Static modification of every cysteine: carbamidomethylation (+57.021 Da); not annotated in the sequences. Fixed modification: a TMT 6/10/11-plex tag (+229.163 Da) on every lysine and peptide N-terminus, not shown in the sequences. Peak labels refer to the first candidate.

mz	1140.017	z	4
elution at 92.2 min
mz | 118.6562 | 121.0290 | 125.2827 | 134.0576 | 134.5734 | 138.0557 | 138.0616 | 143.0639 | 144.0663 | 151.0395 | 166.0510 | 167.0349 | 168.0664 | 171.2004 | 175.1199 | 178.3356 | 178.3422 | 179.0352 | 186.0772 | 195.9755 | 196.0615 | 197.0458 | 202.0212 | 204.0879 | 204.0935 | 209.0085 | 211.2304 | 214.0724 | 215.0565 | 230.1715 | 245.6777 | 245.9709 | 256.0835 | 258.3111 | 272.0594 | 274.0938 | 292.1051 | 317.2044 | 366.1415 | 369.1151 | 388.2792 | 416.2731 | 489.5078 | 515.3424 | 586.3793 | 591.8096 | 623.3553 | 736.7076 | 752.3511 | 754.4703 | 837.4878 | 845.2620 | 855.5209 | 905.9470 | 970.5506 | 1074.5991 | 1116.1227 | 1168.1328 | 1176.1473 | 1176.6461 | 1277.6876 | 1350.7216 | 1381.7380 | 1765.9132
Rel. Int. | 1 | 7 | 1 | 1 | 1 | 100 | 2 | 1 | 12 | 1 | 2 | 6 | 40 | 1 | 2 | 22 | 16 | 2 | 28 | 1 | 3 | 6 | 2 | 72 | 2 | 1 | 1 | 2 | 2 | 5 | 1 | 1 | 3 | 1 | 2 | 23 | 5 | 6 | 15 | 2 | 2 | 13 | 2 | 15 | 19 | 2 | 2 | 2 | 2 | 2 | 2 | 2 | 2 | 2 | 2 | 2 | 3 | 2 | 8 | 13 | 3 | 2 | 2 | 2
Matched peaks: y1 +R = 175.1199, y5 = 623.3553, y7 +LT = 837.4878, b1 +S = 317.2044, b2 +V = 416.2731, b3 +V = 515.3424, b4 +A = 586.3793, b6 +PA = 754.4703, b7 +T = 855.5209, b8 +D = 970.5506, a2 = 388.2792, HexNAc fragment = 138.0557, HexNAc fragment = 144.0663, HexNAc-2H2O = 168.0664, HexNAc-H2O = 186.0772, HexNAc = 204.0879, NeuAc-H2O = 274.0938, NeuAc = 292.1051, HexHexNAc = 366.1415, Y0++ = 1074.5991, Y1++ = 1176.1473, Y2++ = 1277.6876, intact tag = 230.1715, Y1++ isotope = 1176.6461
Best hit: SVVAPATDGGLN[Glycan:HexNAc5Hex5NeuAc2]LTSTFLR at M+1
How sure: 0.90
Modified residues: an N-glycan of composition HexNAc5Hex5NeuAc2 on N12
Intensity explained: 77%
Bonds covered: 10 of 18
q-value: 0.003
Precursor neutral mass: 4556.039 Da (M+1 peak)
Stretches of unproven order: P5-A6, G9-N12, L13-T14, S15-L18

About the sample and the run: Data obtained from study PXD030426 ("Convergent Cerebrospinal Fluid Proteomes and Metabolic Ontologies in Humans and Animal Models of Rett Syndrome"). Species listed for the study: Homo sapiens and Rattus norvegicus. Proteins were digested with trypsin. Data were collected with HCD fragmentation on Orbitrap Fusion Lumos.